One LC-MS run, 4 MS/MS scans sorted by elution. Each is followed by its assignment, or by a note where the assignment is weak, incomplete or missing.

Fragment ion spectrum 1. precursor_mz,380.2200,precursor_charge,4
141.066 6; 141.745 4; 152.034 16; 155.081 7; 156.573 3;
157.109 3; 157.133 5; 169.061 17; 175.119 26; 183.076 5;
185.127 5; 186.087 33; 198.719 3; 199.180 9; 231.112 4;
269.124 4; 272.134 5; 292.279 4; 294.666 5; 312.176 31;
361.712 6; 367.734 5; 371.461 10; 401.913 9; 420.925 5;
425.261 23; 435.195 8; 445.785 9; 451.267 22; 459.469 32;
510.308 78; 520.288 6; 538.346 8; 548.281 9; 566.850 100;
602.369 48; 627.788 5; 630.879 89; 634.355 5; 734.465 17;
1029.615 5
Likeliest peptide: GQAGALERPVLIHR via the M+1 peak 0.85
Elemental formula: C66H113N23O18
Monoisotopic mass: 1515.8634 Da
Explained intensity: 73%
Organism: Homo sapiens
Peak assignments:
157.109,y1-H2O
157.133,internal AL-CO
169.061,b2-NH3
175.119,y1
185.127,internal AL
186.087,b2
312.176,y2
367.734,y6^2
401.913,y10^3
420.925,y11^3
425.261,y3
445.785,y7^2
510.308,y8^2
538.346,y4
566.850,y9^2
602.369,y10^2
630.879,y11^2
734.465,y6

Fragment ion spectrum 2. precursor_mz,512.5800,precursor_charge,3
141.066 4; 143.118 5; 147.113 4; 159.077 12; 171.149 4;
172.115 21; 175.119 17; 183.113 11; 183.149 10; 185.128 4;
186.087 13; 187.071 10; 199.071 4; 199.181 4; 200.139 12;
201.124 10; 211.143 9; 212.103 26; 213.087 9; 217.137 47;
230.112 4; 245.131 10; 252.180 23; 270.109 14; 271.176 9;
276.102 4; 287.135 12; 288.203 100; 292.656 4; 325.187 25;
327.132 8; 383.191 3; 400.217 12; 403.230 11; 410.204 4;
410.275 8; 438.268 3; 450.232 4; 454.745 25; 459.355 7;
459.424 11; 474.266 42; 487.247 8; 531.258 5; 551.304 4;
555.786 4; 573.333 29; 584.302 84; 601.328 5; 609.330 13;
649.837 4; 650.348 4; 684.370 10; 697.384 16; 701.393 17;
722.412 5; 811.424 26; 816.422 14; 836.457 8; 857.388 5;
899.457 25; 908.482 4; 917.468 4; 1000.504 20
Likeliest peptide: (ac)-MLGQM(ox)TDQVADLR 0.80; (ac)-M(ox)LGQMTDQVADLR 0.15
The site of the modification is ambiguous.
Organism: Homo sapiens
Peak assignments, assuming the first:
175.119,y1
271.176,y2-NH3
288.203,y2
403.230,y3
450.232,y8-H2O^2
474.266,y4
573.333,y5
684.370,y6-NH3
701.393,y6
816.422,y7
899.457,y8-H2O
917.468,y8
1000.504,y9-CH4SO

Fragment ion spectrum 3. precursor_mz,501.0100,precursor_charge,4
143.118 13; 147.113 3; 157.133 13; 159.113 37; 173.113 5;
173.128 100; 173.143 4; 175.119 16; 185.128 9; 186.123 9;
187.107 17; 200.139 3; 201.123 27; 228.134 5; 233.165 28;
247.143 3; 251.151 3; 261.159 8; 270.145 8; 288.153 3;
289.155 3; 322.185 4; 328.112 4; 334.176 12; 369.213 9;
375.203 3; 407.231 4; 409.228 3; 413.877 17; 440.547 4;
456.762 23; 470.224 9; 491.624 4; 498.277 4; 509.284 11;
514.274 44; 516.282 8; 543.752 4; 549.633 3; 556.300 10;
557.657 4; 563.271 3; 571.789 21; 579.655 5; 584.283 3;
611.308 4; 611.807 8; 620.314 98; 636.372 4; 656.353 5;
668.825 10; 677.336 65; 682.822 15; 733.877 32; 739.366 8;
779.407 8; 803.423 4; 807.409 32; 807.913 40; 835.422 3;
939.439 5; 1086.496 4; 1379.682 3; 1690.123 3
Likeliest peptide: SISVFINPDDVTRPHFR via the M+1 peak 0.90
Elemental formula: C90H138N26O26
Monoisotopic mass: 1999.0276 Da
Explained intensity: 80%
Organism: Homo sapiens
Peak assignments:
159.113,internal SV-CO
173.128,a2
175.119,y1
187.107,internal SV
200.139,internal IN-CO
201.123,b2
228.134,internal IN
233.165,internal FI-CO
247.143,internal VF
261.159,internal FI
270.145,b3-H2O
288.153,b3
322.185,y2
328.112,internal PDD
334.176,internal SVF
369.213,b4-H2O
375.203,internal FIN
407.231,y6^2
413.877,y10^3
456.762,y7^2
514.274,y8^2
516.282,b5-H2O
556.300,y4
563.271,y9-NH3^2
571.789,y9^2
611.308,y10-H2O^2
611.807,y10-NH3^2
620.314,y10^2
668.825,y11-NH3^2
677.336,y11^2
733.877,y12^2
807.409,y13^2
807.913,y13^2 iso1

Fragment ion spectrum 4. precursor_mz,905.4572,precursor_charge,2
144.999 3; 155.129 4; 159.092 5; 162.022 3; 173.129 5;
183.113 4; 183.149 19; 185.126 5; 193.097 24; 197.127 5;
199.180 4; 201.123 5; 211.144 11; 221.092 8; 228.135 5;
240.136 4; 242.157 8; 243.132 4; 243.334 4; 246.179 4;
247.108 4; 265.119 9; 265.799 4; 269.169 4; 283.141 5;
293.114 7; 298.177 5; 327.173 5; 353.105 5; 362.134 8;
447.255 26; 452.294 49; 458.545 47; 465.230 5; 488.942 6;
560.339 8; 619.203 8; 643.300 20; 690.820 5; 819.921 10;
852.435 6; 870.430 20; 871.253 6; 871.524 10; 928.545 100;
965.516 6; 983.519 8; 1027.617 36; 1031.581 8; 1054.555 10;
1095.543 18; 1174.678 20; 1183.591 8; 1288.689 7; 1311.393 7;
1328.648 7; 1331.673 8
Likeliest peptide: GYEN(deam)GNFVGPTIISNVK 0.95
Elemental formula: C81H124N20O27
Monoisotopic mass: 1808.8945 Da
Explained intensity: 37%
Organism: Homo sapiens
Peak assignments:
193.097,a2
221.092,b2
246.179,y2
447.255,y4
560.339,y5
619.203,b6-NH3
871.524,y8
928.545,y9
1027.617,y10
1174.678,y11

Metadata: The specimen is from Homo sapiens. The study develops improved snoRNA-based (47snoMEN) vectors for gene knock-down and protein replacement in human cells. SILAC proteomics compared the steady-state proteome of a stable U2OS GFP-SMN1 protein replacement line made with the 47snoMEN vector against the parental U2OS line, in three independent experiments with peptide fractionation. SILAC arginine labelling, urea lysis, 1:1 mixing, Lys-C and trypsin digestion, HILIC peptide fractionation, nano reversed-phase C18 50 cm column LC-MS/MS on a Q Exactive, Top10 data-dependent acquisition. The sample: strain: U2OS; material: whole cell lysate; method: SILAC (light vs heavy arginine), Q Exactive Top10 DDA. Enzyme used for proteolysis: trypsin. Dissociation method: HCD.